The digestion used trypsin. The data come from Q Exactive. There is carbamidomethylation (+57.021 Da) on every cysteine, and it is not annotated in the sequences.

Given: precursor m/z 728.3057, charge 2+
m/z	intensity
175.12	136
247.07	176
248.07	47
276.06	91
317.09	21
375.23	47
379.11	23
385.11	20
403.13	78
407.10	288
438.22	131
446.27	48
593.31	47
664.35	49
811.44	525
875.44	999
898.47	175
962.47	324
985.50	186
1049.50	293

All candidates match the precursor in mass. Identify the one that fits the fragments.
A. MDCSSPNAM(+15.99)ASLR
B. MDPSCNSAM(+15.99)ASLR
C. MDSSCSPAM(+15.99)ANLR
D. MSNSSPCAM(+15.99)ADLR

Choice A, MDCSSPNAM(+15.99)ASLR. The b and y ion matches total 11 for A, 6 for B, 4 for C and 1 for D.

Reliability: 99%
Fragment assignments: y1 = 175.12; b2 = 247.07; internal CS = 248.07; internal DC = 276.06; y3 = 375.23; a3 = 379.11; b3 = 407.10; y8(2+) = 438.22; y4 = 446.27; y5 = 593.31; y6 = 664.35; y8-CH4SO = 811.44; y8 = 875.44; y9-CH4SO = 898.47; y9 = 962.47; y10-CH4SO = 985.50; y10 = 1049.50